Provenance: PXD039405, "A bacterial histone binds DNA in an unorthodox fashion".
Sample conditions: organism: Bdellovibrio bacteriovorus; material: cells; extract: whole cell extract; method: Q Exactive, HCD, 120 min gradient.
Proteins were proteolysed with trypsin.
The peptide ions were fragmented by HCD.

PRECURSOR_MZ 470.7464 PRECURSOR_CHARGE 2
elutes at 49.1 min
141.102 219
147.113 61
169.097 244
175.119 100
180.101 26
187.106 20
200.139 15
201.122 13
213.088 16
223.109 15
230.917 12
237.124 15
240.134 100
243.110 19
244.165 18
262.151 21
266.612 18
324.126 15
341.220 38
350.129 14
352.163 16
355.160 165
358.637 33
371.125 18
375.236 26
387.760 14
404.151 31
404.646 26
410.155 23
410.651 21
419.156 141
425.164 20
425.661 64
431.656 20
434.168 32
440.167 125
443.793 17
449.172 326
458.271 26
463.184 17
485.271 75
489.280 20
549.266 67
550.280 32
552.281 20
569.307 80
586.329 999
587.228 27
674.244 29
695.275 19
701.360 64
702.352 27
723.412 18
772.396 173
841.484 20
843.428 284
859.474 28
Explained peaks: 175.12 -> y1, 262.15 -> y2, 489.28 -> y4, 586.33 -> y5, 701.36 -> y6, 772.40 -> y7, 843.43 -> y8, 169.10 -> b2, 240.13 -> b3, 355.16 -> b4, 569.31 -> y5-NH3, 141.10 -> a2, 213.09 -> DP internal
Assignment: PAADPLNSR
Est. probability: 99%
Formula: C39H65N13O14; Error: +0.9 ppm; Explained intensity: 60%; Bonds covered: 7 of 8; From protein: CheW2 protein (cheW2, Q6MJF0); Organism: Bdellovibrio bacteriovorus; Neutral mass: 939.478 Da; Stretches of unproven order: L6-N7